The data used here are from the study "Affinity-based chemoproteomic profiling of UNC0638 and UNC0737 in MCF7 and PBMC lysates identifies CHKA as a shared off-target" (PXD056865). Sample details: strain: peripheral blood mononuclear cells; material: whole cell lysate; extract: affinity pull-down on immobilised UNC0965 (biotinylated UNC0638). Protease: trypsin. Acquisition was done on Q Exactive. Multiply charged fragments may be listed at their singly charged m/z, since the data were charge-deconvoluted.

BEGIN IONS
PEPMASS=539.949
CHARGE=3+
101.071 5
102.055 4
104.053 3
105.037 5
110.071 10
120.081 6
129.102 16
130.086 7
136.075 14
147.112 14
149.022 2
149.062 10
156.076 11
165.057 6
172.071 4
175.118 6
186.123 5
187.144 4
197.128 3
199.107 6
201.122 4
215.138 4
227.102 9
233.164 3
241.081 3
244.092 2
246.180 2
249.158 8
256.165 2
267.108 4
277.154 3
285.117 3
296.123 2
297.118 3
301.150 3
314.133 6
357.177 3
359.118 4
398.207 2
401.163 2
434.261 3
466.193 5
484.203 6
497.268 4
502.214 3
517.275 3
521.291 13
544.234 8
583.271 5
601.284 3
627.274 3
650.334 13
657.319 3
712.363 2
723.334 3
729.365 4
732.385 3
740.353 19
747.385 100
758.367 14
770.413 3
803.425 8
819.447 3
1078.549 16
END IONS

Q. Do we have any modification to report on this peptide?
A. No reportable modification.

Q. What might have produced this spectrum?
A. GKDQDLTIPESSTVK (99%)

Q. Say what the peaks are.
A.
imm Q 101.07
imm E 102.06
y1-18 129.10
y1-17 130.09
y1 147.11
b2 186.12
int LT-28 187.14
int LT-18 197.13
int PE-28 199.11
int TV 201.12
int LT 215.14
int PE 227.10
int DQ 244.09
y2 246.18
int PES-18 296.12
b3 301.15
int PES 314.13
int QDL 357.18
int DQD 359.12
int PESS 401.16
y4 434.26
int PESST 502.21
y5 521.29
b5 544.23
int PESSTV 601.28
y6 650.33
b6 657.32
b7-18 740.35
y7 747.39
b7 758.37

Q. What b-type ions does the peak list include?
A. b2, b3, b5, b6 and b7.

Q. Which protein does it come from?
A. Isoform 5 of Cytokine-like nuclear factor N-PAC (GLYR1, Q49A26-5), residues 95 to 109.

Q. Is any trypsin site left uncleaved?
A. The number of missed sites is 1: after K2.